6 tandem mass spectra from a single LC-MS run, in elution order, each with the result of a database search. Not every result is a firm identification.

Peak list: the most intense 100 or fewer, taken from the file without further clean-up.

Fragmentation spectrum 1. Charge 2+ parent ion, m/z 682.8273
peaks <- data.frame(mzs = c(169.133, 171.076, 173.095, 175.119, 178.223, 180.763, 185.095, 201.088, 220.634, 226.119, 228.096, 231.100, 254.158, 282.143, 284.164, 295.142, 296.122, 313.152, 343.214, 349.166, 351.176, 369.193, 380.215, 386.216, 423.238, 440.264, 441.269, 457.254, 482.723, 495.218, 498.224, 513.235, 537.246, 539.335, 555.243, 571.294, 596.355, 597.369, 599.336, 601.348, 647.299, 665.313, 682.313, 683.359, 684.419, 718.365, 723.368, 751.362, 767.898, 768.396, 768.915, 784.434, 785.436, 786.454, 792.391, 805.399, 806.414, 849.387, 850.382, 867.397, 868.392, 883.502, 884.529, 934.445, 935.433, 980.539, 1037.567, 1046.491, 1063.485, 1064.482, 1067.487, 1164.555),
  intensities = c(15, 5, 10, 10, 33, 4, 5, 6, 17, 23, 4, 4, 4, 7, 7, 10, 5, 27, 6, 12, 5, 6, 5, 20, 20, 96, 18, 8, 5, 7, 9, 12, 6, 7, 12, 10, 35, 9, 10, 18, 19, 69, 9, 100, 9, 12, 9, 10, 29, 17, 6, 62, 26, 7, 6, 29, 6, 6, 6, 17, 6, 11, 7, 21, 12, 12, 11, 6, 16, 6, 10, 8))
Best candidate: LSTEESFNAPGGR
Confidence: 99%
Elemental formula: C57H89N17O22
Assigned peaks: y1 = 175.119, b3-H2O = 284.164, y7-NH3^2 = 351.176, y4-NH3 = 369.193, y4 = 386.216, y5 = 457.254, y6 = 571.294, y7 = 718.365, y8 = 805.399, y9 = 934.445, y10 = 1063.485, y10+i = 1064.482

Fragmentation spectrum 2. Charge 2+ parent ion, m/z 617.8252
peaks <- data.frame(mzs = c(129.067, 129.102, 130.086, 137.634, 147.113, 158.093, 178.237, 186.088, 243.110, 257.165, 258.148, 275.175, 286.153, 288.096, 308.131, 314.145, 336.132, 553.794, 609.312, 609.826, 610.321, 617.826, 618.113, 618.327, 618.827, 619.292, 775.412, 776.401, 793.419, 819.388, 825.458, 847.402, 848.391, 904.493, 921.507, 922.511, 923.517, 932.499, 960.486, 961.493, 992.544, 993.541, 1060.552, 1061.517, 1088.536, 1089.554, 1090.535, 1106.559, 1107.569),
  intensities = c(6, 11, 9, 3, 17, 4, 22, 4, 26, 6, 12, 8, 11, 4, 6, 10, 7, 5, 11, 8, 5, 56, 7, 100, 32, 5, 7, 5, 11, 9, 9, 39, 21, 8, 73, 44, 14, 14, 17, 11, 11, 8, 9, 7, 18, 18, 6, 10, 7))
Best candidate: GANAPTLAEIQK with a sodium ion in place of a proton (+21.982 Da) (unlocalised)
Confidence: 90%
Assigned peaks: b2 = 129.067, y1-H2O = 129.102, y1-NH3 = 130.086, y1 = 147.113, AN-CO internal = 158.093, AN internal = 186.088, b3 = 243.110, y2-NH3 = 258.148, y2 = 275.175, a4 = 286.153, b4 = 314.145, y10^2 = 553.794, prec-NH3^2 = 609.312, prec^2 = 617.826, b9 = 847.402, y8-NH3 = 904.493, y8 = 921.507, y8+i = 922.511, y8+2i = 923.517, b10 = 960.486, b10+i = 961.493, y9 = 992.544, y9+i = 993.541, a11 = 1060.552, b11 = 1088.536, y10-NH3 = 1089.554

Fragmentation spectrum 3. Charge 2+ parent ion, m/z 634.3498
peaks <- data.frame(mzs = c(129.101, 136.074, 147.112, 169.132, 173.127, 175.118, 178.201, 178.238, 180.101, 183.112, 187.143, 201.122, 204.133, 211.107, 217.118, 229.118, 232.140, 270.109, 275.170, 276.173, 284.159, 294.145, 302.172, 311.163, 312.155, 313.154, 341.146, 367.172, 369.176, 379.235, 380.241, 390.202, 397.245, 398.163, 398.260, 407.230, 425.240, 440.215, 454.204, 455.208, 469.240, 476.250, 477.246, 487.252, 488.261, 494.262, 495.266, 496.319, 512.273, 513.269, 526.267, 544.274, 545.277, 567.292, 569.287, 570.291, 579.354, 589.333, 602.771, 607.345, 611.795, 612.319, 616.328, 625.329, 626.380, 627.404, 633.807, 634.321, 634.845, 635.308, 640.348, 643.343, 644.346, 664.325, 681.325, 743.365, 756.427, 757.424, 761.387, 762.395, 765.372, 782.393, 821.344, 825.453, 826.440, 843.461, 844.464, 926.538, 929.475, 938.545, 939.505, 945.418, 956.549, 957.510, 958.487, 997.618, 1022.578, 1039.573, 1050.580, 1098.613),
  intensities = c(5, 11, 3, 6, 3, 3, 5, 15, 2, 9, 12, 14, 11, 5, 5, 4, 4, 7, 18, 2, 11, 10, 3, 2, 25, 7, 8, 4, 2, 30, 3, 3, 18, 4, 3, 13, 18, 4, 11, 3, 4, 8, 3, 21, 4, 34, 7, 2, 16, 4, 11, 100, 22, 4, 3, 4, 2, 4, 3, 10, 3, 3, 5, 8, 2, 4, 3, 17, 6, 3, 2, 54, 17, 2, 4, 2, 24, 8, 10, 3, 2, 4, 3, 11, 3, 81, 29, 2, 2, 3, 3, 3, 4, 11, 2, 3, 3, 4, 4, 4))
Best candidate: EVT[Dehydrated]ISLVGPDAGK
Confidence: 90%
Elemental formula: C56H94N14O19
Assigned peaks: y1 = 147.112, VT[Dehydrated] internal = 183.112, a2 = 201.122, y2 = 204.133, b2-H2O = 211.107, b2 = 229.118, GPD internal = 270.109, y3 = 275.170, y3+i = 276.173, a3 = 284.159, b3-H2O = 294.145, b3 = 312.155, GPDA internal = 341.146, VGPD internal = 369.176, y4 = 390.202, a4 = 397.245, b4-H2O = 407.230, b4 = 425.240, y5-H2O = 469.240, y5 = 487.252, b5-H2O = 494.262, b5-H2O+i = 495.266, b5 = 512.273, y6-H2O = 526.267, y6 = 544.274, y6+i = 545.277, b6-H2O = 607.345, y7-H2O = 625.329, y7 = 643.343, y7+i = 644.346, y8 = 756.427, y8+i = 757.424, y9-H2O = 825.453, y9-NH3 = 826.440, y9 = 843.461, y9+i = 844.464, y10-H2O = 938.545, y10-NH3 = 939.505, y10 = 956.549, y11 = 1039.573

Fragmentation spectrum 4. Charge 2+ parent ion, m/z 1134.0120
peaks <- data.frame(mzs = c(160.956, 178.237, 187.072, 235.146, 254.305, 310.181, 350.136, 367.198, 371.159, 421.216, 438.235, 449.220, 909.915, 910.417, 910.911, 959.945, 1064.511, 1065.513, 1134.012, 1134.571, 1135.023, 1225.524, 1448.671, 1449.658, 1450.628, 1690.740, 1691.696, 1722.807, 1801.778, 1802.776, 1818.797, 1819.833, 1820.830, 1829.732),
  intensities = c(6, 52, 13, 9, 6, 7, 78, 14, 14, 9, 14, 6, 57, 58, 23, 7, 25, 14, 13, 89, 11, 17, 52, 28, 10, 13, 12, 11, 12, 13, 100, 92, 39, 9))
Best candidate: GEYVPGSEPTADAVGTFEAGYK plus a sodium ion in place of a proton (+21.982 Da), site not determined
Confidence: 40%
Assigned peaks: b2 = 187.072, y2 = 310.181, b3 = 350.136, y3 = 367.198, PGSE internal = 371.159, y4 = 438.235, y18^2 = 909.915, y18^2+i = 910.417, y18^2+2i = 910.911, y10 = 1064.511, y10+i = 1065.513, prec^2 = 1134.012, y14 = 1448.671

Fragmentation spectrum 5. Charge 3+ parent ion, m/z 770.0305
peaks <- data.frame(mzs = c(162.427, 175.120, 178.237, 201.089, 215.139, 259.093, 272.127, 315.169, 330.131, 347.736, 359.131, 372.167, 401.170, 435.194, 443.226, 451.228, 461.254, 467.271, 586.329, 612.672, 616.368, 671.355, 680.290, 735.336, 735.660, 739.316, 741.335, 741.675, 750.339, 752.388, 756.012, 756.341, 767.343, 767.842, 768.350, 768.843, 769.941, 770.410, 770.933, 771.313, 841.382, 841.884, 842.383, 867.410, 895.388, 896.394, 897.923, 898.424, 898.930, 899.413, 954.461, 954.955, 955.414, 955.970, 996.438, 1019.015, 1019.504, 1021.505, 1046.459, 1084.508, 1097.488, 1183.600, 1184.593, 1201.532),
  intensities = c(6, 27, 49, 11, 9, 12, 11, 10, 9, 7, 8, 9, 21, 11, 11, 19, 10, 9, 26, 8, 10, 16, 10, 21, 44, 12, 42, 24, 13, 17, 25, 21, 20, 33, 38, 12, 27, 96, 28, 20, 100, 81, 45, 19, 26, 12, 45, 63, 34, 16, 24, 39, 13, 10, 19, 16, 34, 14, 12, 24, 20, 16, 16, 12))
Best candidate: unassigned

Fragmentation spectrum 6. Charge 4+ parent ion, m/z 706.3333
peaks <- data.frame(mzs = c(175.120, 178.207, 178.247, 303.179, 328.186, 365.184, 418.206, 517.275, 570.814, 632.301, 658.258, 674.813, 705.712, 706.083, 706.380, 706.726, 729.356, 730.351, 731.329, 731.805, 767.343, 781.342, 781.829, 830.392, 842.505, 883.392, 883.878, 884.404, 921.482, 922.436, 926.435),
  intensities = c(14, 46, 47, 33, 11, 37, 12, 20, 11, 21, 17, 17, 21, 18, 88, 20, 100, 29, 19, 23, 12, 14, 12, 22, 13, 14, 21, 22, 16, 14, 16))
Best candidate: EETEKDGEEHMFVFGLLTPDVDGAR with an M+1 precursor
Confidence: 90%
Elemental formula: C122H185N31O44S
Assigned peaks: y1 = 175.120, y3 = 303.179, y7^2 = 365.184, y4 = 418.206, y5 = 517.275, y6 = 632.301, b11^2 = 658.258, prec^4 = 706.083, y7 = 729.356, b12^2 = 731.805, b13^2 = 781.342, y8 = 830.392

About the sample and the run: The sample under study is from Pyropia haitanensis. The sample: material: thalli; treatment: hydrated (control). The enzyme used for digestion was trypsin. How were the spectra acquired? On Orbitrap Fusion Lumos, using HCD.